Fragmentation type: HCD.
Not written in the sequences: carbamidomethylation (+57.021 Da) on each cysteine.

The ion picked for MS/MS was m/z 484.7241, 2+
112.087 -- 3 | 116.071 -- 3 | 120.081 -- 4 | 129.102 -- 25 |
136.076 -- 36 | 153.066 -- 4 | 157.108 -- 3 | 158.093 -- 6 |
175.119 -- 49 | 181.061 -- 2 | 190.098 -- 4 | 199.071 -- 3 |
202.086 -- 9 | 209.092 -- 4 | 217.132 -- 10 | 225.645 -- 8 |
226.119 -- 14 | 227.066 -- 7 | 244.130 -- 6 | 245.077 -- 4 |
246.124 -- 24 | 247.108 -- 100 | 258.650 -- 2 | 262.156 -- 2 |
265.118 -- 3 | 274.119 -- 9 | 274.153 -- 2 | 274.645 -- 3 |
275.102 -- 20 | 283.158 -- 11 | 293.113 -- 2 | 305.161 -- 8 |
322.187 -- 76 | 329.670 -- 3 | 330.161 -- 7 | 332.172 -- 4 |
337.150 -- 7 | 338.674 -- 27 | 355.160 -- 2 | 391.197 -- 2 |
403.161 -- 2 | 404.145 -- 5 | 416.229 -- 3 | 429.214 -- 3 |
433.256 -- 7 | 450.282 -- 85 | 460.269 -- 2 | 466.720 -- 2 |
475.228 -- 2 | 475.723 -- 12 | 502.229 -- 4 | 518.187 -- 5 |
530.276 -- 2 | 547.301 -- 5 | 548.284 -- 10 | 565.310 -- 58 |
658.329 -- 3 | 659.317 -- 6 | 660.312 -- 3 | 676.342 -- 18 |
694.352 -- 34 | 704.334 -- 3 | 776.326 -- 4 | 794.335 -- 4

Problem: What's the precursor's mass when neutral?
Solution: (m/z − 1.00728) × 2 = 967.434 Da.

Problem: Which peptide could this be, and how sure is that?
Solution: (-17.03)-QYEDKFR (0.90)

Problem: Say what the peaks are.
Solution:
* 112.087 = imm(R-NH3)
* 120.081 = imm(F)
* 136.076 = imm(Y)
* 157.108 = y1-H2O
* 158.093 = y1-NH3
* 175.119 = y1
* 227.066 = int. ED-H2O
* 244.130 = int. DK
* 245.077 = int. ED
* 247.108 = a2
* 265.118 = int. YE-CO
* 274.153 = y4-H2O++
* 274.645 = y4-NH3++
* 275.102 = b2
* 283.158 = y4++
* 293.113 = int. YE
* 305.161 = y2-NH3
* 322.187 = y2
* 338.674 = y5-H2O++
* 391.197 = int. DKF
* 404.145 = b3
* 429.214 = y6++
* 433.256 = y3-NH3
* 450.282 = y3
* 475.723 = precursor-H2O++
* 547.301 = y4-H2O
* 548.284 = y4-NH3
* 565.310 = y4
* 676.342 = y5-H2O
* 694.352 = y5
* 776.326 = b6-H2O
* 794.335 = b6

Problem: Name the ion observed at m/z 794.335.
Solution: m/z 794.335: b6, the first 6 residues (QYEDKF), charge 1+.

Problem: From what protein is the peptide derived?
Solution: Nucleotide exchange factor SIL1 (SIL1, Q9H173), residues 105 to 111.

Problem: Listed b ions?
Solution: b2, b3 and b6.

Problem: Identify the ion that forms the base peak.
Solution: mz=247.108; ion=a2; description=the first 2 residues (QY), charge 1+, minus CO